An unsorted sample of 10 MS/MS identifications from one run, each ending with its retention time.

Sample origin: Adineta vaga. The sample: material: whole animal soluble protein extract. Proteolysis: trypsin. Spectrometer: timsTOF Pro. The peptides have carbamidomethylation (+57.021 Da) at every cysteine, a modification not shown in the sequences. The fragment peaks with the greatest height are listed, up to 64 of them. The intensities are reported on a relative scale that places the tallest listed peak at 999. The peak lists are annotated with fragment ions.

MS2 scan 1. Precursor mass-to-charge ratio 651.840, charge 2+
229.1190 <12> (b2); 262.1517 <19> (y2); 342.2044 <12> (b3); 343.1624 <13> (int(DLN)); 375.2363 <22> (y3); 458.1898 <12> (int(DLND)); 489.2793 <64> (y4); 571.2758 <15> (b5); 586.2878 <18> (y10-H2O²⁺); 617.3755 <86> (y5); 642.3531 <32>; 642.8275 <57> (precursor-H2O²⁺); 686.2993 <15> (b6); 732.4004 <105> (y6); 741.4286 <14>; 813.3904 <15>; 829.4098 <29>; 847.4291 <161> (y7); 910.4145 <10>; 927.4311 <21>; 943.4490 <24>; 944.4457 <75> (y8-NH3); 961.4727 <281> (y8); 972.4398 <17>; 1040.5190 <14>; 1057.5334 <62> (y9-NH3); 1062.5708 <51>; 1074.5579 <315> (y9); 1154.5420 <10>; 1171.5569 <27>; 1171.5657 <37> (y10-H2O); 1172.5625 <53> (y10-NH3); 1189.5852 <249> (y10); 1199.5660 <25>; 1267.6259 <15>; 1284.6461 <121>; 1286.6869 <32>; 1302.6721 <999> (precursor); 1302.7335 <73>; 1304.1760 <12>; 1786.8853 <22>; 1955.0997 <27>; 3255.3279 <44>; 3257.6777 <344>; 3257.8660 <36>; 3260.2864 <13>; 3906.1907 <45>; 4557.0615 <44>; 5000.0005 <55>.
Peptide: LDLNDDKNISR [high]
Retention time: 24.9 min

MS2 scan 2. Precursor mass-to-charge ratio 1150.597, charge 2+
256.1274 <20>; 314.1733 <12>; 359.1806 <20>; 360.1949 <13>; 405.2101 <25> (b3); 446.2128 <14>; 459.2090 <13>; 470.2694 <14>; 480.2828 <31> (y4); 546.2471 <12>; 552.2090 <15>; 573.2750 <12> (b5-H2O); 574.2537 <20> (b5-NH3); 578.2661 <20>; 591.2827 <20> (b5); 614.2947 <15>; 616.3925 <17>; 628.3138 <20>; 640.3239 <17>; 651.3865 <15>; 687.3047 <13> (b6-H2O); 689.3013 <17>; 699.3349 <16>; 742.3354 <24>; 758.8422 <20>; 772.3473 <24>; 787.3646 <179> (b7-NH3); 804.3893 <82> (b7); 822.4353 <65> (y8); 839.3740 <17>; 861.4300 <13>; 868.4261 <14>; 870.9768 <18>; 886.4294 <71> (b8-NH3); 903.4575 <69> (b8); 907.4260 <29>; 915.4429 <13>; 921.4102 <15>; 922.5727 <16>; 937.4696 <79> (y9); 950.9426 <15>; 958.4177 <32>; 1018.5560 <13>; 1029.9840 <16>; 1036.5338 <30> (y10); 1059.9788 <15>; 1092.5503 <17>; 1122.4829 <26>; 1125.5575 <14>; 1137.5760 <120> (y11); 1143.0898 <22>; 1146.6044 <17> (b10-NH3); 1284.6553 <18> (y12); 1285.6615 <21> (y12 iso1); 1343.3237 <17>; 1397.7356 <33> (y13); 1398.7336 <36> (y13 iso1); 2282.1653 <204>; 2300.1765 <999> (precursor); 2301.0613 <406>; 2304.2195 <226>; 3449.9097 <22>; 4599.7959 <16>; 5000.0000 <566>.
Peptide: QYLGENVVLFTVDGDGLGYLK [high]
Retention time: 93.6 min

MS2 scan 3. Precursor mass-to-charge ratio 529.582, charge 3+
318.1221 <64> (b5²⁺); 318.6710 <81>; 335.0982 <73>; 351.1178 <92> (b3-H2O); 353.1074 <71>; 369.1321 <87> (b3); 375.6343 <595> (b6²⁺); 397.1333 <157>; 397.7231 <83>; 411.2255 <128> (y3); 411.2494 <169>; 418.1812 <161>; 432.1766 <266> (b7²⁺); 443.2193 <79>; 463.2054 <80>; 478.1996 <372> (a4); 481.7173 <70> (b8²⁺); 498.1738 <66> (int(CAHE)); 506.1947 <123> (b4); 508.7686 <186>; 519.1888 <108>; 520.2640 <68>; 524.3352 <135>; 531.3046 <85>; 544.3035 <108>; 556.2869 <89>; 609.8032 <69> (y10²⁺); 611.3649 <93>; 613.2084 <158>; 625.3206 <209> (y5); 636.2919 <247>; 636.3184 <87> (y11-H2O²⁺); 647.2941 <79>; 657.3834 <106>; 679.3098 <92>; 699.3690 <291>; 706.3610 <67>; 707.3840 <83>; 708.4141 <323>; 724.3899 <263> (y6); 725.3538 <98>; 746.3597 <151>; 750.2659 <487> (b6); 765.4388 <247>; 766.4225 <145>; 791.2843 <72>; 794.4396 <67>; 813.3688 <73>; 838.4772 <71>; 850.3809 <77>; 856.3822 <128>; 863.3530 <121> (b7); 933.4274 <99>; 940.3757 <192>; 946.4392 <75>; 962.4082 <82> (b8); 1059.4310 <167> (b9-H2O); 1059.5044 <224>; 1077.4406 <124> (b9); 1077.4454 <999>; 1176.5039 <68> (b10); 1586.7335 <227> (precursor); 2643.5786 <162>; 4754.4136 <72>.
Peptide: HCAHEDIVDVYTK [high]
Retention time: 25.1 min

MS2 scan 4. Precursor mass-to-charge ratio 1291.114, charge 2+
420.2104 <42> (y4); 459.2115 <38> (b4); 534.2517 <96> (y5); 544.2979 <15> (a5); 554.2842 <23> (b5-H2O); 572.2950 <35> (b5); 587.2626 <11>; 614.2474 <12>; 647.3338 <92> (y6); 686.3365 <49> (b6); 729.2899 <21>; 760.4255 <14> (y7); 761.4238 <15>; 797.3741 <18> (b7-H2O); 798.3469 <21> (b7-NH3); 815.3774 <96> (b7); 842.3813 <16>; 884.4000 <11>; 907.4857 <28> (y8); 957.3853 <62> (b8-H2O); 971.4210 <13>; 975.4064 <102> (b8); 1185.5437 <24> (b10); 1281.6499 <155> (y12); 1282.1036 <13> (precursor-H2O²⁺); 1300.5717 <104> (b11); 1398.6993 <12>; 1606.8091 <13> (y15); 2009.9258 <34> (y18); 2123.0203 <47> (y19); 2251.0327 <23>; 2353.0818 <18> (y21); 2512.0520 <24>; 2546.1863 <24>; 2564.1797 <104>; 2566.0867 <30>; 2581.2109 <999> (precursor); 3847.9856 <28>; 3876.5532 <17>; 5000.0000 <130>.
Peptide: DLTELNECPLDPGGYFIINGSEK [high]
Retention time: 89.5 min

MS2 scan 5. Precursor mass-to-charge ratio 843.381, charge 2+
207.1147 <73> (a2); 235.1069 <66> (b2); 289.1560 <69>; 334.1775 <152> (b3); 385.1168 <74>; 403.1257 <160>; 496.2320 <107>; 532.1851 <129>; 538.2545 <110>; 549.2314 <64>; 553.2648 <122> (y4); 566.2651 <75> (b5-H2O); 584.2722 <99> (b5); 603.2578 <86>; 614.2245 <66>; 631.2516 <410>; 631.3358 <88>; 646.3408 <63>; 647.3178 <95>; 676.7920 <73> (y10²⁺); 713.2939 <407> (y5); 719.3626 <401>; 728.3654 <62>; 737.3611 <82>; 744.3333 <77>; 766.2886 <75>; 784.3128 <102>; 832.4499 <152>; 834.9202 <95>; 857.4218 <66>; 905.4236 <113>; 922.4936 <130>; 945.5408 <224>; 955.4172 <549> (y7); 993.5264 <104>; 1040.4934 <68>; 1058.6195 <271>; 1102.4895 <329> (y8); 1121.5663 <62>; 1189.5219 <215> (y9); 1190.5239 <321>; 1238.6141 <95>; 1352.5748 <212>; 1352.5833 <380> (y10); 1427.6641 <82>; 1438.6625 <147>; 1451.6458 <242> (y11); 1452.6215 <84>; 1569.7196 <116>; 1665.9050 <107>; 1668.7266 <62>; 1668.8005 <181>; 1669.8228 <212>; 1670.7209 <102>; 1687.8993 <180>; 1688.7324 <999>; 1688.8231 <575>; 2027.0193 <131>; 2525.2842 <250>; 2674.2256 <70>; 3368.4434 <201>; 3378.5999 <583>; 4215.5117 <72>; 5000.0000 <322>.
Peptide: AYVYSFLECYNEK [high]
Retention time: 66.3 min

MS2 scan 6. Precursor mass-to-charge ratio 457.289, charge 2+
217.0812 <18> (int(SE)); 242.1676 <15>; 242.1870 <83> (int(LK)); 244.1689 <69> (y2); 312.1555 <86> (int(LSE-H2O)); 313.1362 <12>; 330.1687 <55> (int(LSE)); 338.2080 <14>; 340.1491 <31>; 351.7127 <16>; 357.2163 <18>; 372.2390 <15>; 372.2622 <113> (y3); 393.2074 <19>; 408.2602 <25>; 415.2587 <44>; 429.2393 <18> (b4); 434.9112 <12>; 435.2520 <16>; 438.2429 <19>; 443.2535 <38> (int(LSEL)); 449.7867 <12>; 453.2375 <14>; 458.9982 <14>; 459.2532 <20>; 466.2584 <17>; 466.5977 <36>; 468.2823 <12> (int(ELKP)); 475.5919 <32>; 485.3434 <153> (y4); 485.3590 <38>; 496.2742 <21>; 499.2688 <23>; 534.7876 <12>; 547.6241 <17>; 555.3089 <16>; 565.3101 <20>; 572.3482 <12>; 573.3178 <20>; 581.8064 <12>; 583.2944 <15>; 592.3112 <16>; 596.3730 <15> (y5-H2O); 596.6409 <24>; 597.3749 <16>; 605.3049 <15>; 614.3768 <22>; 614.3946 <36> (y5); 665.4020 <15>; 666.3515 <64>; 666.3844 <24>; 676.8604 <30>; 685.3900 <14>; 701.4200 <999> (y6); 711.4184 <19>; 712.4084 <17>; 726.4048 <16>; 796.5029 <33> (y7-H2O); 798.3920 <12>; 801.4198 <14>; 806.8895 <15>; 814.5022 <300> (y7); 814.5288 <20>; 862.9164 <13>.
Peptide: VLSELKPK [high]
Retention time: 13.6 min

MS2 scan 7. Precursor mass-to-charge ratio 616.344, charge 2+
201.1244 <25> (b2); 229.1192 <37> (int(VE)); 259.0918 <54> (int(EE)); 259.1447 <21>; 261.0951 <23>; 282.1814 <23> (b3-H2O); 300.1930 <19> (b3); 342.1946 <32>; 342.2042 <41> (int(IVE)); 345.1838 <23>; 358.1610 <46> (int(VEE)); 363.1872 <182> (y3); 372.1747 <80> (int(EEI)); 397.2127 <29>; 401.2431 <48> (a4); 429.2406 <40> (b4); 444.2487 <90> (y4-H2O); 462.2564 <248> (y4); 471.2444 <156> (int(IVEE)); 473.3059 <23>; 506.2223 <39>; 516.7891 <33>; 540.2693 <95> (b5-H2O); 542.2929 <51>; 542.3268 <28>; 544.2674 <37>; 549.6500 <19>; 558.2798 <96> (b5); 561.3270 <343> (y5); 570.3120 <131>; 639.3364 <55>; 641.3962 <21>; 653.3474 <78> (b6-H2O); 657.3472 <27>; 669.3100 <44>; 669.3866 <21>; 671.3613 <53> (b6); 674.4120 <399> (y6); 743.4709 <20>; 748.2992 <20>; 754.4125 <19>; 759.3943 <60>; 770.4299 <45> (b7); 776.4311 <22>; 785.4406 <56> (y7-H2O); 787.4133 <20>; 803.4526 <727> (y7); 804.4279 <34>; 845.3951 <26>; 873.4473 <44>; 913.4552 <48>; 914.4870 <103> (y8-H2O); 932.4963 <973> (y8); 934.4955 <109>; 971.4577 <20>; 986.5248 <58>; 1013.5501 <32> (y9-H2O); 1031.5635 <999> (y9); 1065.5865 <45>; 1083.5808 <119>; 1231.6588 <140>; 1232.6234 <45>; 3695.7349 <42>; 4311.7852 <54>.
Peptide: SIVEEIVVSEK [high]
Retention time: 53.3 min

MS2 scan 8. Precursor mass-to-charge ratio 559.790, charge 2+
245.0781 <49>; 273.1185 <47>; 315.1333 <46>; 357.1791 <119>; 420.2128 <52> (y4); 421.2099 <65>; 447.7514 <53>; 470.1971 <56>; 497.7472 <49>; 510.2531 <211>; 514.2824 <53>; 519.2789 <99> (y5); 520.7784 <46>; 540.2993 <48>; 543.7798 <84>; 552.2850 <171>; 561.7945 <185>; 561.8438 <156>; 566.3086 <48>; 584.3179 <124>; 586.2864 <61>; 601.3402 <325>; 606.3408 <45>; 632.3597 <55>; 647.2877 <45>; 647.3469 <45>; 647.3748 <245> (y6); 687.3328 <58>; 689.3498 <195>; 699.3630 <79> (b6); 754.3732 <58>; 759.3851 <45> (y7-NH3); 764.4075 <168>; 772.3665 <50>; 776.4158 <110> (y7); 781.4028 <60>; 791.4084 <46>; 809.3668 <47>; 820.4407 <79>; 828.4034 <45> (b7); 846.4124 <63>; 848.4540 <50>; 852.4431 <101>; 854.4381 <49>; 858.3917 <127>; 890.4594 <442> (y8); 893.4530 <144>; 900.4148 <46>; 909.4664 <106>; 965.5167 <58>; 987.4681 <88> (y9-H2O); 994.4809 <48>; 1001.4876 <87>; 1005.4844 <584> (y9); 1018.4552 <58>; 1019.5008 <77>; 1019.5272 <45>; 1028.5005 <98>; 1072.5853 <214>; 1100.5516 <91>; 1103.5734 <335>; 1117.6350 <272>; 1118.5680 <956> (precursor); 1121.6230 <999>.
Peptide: IDNEKVESGK [high]
Retention time: 2.8 min

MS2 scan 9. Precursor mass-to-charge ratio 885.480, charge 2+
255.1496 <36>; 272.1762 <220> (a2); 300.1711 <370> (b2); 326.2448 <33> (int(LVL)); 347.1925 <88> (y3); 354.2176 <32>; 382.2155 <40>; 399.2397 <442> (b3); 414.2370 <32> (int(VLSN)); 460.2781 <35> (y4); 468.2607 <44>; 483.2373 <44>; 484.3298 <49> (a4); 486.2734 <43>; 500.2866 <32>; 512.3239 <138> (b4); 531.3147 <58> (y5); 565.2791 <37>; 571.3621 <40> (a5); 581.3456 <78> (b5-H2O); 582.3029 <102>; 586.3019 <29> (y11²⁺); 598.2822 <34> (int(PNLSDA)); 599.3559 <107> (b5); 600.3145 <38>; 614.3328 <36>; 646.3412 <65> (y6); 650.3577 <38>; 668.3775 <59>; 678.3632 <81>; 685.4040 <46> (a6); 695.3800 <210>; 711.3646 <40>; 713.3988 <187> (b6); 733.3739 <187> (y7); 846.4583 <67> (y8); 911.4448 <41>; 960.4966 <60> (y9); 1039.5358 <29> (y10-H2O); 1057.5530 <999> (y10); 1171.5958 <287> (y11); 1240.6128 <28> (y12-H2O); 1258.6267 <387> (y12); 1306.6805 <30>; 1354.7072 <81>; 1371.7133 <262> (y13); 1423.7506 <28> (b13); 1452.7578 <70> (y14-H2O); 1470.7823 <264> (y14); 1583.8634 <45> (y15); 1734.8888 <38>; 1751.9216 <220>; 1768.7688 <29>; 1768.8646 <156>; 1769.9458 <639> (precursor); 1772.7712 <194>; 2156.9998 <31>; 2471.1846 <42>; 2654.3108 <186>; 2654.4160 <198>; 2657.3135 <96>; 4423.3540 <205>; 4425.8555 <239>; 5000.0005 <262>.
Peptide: WLVLSNPNLSDAIAEK [high]
Retention time: 76.0 min

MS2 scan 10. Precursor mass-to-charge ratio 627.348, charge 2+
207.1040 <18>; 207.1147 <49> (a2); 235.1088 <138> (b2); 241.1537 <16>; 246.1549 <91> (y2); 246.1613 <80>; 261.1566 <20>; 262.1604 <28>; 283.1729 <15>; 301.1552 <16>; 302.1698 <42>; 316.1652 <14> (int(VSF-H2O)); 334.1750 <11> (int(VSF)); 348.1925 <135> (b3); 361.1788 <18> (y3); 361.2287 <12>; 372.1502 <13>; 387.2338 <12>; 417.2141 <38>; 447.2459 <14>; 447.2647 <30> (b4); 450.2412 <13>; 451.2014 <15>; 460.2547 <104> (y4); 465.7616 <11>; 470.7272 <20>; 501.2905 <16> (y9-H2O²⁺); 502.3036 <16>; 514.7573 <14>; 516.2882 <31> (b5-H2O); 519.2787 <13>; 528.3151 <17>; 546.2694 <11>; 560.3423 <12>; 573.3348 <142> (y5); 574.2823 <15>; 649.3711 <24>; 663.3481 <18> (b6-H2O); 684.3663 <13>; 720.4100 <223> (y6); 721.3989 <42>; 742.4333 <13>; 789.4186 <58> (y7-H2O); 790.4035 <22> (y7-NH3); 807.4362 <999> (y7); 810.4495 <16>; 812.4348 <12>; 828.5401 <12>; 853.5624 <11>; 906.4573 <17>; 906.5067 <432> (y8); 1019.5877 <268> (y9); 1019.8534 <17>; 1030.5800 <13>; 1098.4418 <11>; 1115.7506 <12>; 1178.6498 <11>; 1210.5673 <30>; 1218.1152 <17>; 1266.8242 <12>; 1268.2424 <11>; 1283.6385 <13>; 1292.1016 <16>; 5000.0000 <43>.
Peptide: SFLVSFLVDAR [high]
Retention time: 84.4 min